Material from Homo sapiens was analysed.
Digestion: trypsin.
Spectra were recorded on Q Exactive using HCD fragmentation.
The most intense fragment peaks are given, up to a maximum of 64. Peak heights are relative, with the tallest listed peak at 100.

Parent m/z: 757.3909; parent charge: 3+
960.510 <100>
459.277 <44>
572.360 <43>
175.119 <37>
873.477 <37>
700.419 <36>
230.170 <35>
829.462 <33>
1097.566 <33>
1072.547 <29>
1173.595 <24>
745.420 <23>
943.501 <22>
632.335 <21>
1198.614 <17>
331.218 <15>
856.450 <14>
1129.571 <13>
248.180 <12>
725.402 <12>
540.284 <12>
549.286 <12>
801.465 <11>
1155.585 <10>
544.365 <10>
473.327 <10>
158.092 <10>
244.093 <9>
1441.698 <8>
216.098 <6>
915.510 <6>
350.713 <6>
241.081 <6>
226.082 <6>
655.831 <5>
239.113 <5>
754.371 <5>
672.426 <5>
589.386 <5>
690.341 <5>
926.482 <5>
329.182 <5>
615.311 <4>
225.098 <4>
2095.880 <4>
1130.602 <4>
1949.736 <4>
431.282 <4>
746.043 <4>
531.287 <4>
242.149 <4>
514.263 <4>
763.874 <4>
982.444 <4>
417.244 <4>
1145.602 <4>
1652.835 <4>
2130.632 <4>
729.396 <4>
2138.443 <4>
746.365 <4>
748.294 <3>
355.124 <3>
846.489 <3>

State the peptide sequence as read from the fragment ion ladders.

The neutral mass is 2269.151 Da for the 3+ precursor at m/z 757.3909.

y series, C-terminal end first, starting from the mass of water plus a proton (19.018):
y1 175.119: +156.101 = R
y3 417.244: +242.125 = maybe E + L/I; order not shown
y4 531.287: +114.043 = N
y5 632.335: +101.048 = T
y6 745.420: +113.085 = L/I
y7 873.477: +128.057 = Q
y8 960.510: +87.033 = S
y9 1097.566: +137.056 = H
y10 1198.614: +101.048 = T
y12 1441.698: +243.084 = maybe D + Q, or E + N, or G + W; order not shown
MH+ minus the last y ion: 828.46 = a gap, left open

b ions in order from the N-terminus, measured from a proton (1.007):
b1 331.218: +330.211 = T with the terminal +229.16
b2 459.277: +128.059 = Q
b3 572.360: +113.083 = L/I
b4 700.419: +128.059 = Q
b5 829.462: +129.043 = E
b6 943.501: +114.039 = N
b7 1072.547: +129.046 = E
b8 1173.595: +101.048 = T

Putting the steps together: (tmt)-TQLQENETHSQLTN{242.125}R. This is not a full sequence. L = Leu or Ile.

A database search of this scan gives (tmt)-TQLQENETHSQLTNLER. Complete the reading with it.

LE weighs 242.127, for the gap of 242.125.
The peptide's calculated mass is 2269.150 Da.

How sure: very high, 99%
Ions assigned: 960.510 y(8) | 459.277 b(2) | 572.360 b(3) | 175.119 y(1) | 873.477 y(7) | 700.419 b(4) | 230.170 cleaved tag | 829.462 b(5) | 1097.566 y(9) | 1072.547 b(7) | 1173.595 b(8) | 745.420 y(6) | 943.501 b(6) | 632.335 y(5) | 1198.614 y(10) | 331.218 b(1) | 856.450 y(7)-NH3 | 540.284 y(9)-H2O²⁺ | 549.286 y(9)²⁺ | 801.465 a(5) | 1155.585 b(8)-H2O | 544.365 a(3) | 158.092 y(1)-NH3 | 244.093 internal EN | 1441.698 y(12) | 216.098 internal SQ | 915.510 a(6) | 226.082 internal EN-H2O | 655.831 b(9)²⁺ | 239.113 internal TH | 754.371 b(11)-H2O²⁺ | 672.426 a(4) | 690.341 b(10)-H2O²⁺ | 926.482 b(6)-NH3 | 329.182 internal SQL | 615.311 y(5)-NH3 | 225.098 internal HS | 431.282 a(2) | 531.287 y(4) | 242.149 internal QL | 514.263 y(4)-NH3 | 417.244 y(3) | 1145.602 a(8)